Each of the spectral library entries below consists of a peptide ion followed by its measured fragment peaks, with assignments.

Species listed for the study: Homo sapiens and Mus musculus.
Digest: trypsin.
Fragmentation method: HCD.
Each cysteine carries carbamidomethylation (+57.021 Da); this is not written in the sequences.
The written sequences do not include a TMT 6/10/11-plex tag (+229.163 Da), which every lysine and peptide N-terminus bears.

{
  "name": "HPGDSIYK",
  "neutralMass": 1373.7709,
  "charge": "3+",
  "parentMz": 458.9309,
  "mz": [110.071,136.075,155.081,156.076,173.128,173.149,175.119,175.156,176.159,188.159,230.170,241.645,261.155,270.108,272.171,301.243,318.668,329.145,329.238,339.130,339.234,348.187,353.179,357.140,358.228,362.184,367.229,369.721,376.275,395.724,416.249,418.896,427.236,430.228,431.229,433.238,437.583,479.802,487.286,488.289,491.301,525.288,539.338,541.316,558.326,559.327,573.307,577.310,577.816,588.354,609.358,609.856,636.328,642.362,652.421,656.344,660.373,687.422,688.435,705.349,723.359,739.452,758.459,759.464],
  "RelativeIntensity": [0.092,0.081,0.024,0.164,0.035,0.051,0.048,0.048,0.058,0.047,1.000,0.028,0.049,0.106,0.035,0.348,0.135,0.028,0.391,0.060,0.115,0.043,0.088,0.066,0.044,0.064,0.505,0.090,0.629,0.021,0.025,0.028,0.028,0.021,0.038,0.038,0.106,0.026,0.038,0.046,0.039,0.060,0.495,0.071,0.033,0.085,0.126,0.024,0.030,0.667,0.022,0.048,0.100,0.024,0.038,0.032,0.048,0.043,0.024,0.062,0.061,0.022,0.047,0.131],
  "annotation": ["immonium H","immonium Y","","","","","","","","","cleaved tag","","b3++","internal PGD","","","b4++","","","","a1","","b5-H2O++","internal PGDS","","b5++","b1","","y1","","","","","","","","","","","","","","y2","","","","","","","","","","b4","","y3","","","","","b5-H2O","b5","y4","",""]
}
Chance of being right: 99%

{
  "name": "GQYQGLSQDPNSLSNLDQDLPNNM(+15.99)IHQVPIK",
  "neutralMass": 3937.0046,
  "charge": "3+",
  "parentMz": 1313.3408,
  "mz": [110.071,119.296,136.296,157.154,162.651,172.079,178.293,179.972,192.167,212.102,216.098,230.169,231.441,244.091,266.124,281.124,287.191,300.987,303.008,315.164,326.146,344.217,370.601,376.276,387.258,409.181,412.217,415.251,430.286,473.180,489.361,499.256,540.933,550.316,578.311,586.412,615.003,677.382,678.372,685.479,706.368,736.425,736.930,763.391,787.382,791.416,792.982,813.537,848.481,876.476,886.447,950.592,963.508,1091.571,1189.582,1190.549,1206.592,1208.611,1471.847],
  "RelativeIntensity": [0.042,0.022,0.033,0.028,0.029,0.025,0.034,0.030,0.038,0.084,0.045,0.233,0.036,0.065,0.078,0.052,0.051,0.036,0.034,0.038,0.040,0.050,0.034,0.281,0.049,0.067,0.037,0.142,0.036,0.078,0.065,0.036,0.041,0.076,0.145,1.000,0.039,0.043,0.042,0.250,0.148,0.049,0.082,0.171,0.052,0.065,0.041,0.096,0.092,0.149,0.055,0.105,0.089,0.074,0.063,0.048,0.425,0.074,0.058],
  "annotation": ["immonium H","","","","","","","","","internal PN","internal SQ","cleaved tag","","internal QD","internal HQ","","b1","","","internal NSL","internal PNN","","","y1","a2","","internal PNSL","b2","","internal PNNM(+15.99)","y2","","","a3","b3","y3","","","a4","y4","b4","","","b5","","","","y5","a6","b6","","y6","b7","b8","","","b9","","y11-CH4SO"]
}
Chance of being right: 99%

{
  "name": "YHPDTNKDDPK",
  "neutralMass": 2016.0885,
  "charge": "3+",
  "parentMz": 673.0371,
  "mz": [110.071,150.087,156.123,158.136,159.133,173.150,175.119,175.156,176.160,178.299,182.781,186.152,188.160,215.461,230.170,235.119,248.180,276.167,313.243,318.211,319.211,364.572,365.238,376.276,393.233,473.328,502.296,530.292,530.817,573.339,588.348,638.367,638.868,641.887,643.362,644.370,664.897,688.385,695.877,715.877,742.368,744.405,744.906,767.460,772.889,773.389,803.408,813.439,900.460,918.437,922.486,930.486,930.986,1015.483,1135.532,1152.546,1273.631,1315.640,1331.680,1332.701,1333.681,1387.657,1388.631,1390.663],
  "RelativeIntensity": [0.149,0.017,0.030,0.027,0.038,0.050,0.041,0.043,0.048,0.025,0.019,0.035,0.068,0.018,0.822,0.036,0.040,0.025,0.018,0.018,0.025,0.017,0.161,0.123,0.333,1.000,0.173,0.256,0.021,0.035,0.085,0.076,0.095,0.023,0.021,0.027,0.024,0.036,0.024,0.055,0.086,0.115,0.124,0.023,0.090,0.182,0.066,0.031,0.048,0.028,0.035,0.052,0.081,0.167,0.022,0.054,0.023,0.024,0.055,0.047,0.050,0.040,0.050,0.033],
  "annotation": ["immonium H","","","","","","","","","","","","","","cleaved tag","internal HP","","","","","","","a1","y1","b1","y2","a2","b2","y5++","","y3","y7++","y7++ 13C","","","","","internal DTNK","y8++","","b4","y9++","y9++ 13C","","b9++","","","","internal PDTNKD","","","","","","","","","","","","","","",""]
}
Chance of being right: 99%

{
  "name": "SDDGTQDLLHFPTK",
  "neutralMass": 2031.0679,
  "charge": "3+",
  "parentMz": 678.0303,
  "mz": [110.071,120.080,166.060,175.118,223.154,230.169,244.092,248.180,251.150,257.139,285.134,287.693,301.243,328.683,329.238,342.679,344.159,353.169,364.233,376.275,392.715,408.192,418.251,429.754,432.229,433.732,442.323,442.736,457.192,465.703,473.327,474.710,475.211,477.324,487.304,505.319,508.761,547.258,555.405,556.362,574.375,604.276,612.426,618.392,642.331,646.895,656.329,656.820,687.317,705.325,721.443,730.344,801.458,833.378,858.503,859.508,876.410,883.545,948.408,1061.493,1146.584,1174.576,1175.579,1183.576],
  "RelativeIntensity": [0.396,0.022,0.023,0.038,0.025,0.258,0.047,0.031,0.050,0.123,0.133,0.022,0.025,0.021,0.049,0.044,0.047,0.029,0.027,0.247,0.020,0.027,0.022,0.024,0.053,0.062,0.045,0.054,0.046,0.058,0.277,0.031,0.033,0.104,0.030,0.048,0.025,0.144,0.024,0.030,1.000,0.067,0.022,0.026,0.020,0.020,0.057,0.052,0.042,0.098,0.279,0.020,0.020,0.029,0.049,0.056,0.020,0.105,0.516,0.244,0.038,0.258,0.266,0.022],
  "annotation": ["immonium H","immonium F","","","internal LH-CO","cleaved tag","internal QD","","internal LH","internal HF-CO","internal HF","y3++","","","","","","","internal LLH","y1","","","","y5++","b2","","","","","","","","","y2","","","","b3","","y3-H2O","y3","b4","","","","","","","b5-H2O","b5","y4","","","b6","y5","","","","b7","b8","a9","b9","b9 13C",""]
}
Chance of being right: 99%

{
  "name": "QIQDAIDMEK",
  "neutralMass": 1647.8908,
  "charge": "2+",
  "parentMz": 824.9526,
  "mz": [173.149,175.156,176.159,186.153,188.159,229.167,230.170,247.197,313.243,315.130,330.234,357.177,358.229,376.275,428.213,443.317,471.312,473.328,487.306,505.318,530.349,571.375,599.371,632.808,636.358,642.413,646.804,659.391,668.327,682.323,691.278,697.371,703.843,714.397,716.832,734.354,749.819,751.384,757.440,785.434,806.298,815.947,816.439,864.467,870.521,898.517,935.504,976.563,996.525,1013.543,1050.530,1144.581,1160.579,1161.562,1178.587,1273.626,1291.664,1419.729,1473.758,1474.743,1476.755,1490.760,1491.769,1494.772],
  "RelativeIntensity": [0.068,0.061,0.068,0.038,0.075,0.025,1.000,0.077,0.021,0.030,0.312,0.025,0.818,0.433,0.028,0.123,0.302,0.065,0.026,0.142,0.075,0.045,0.181,0.035,0.535,0.030,0.076,0.025,0.039,0.076,0.031,0.037,0.097,0.599,0.053,0.021,0.026,0.263,0.031,0.249,0.054,0.035,0.113,0.108,0.043,0.122,0.293,0.069,0.029,0.331,0.133,0.058,0.020,0.054,0.102,0.074,0.144,0.045,0.039,0.032,0.039,0.077,0.197,0.142],
  "annotation": ["","","","","","","cleaved tag","","","internal QDA","a1","internal IQD","b1","y1","internal IQDA","a2","b2","","y2-H2O","y2","","a3","b3","","y3","","","","","","","b4-NH3","","b4","","y4-NH3","","y4","a5","b5","","prec-H2O++","prec-NH3++","y5","a6","b6","y6","","b7-NH3","b7","y7","b8","y8-H2O","y8-NH3","y8","b9","y9","","","","","","",""]
}
Chance of being right: 99%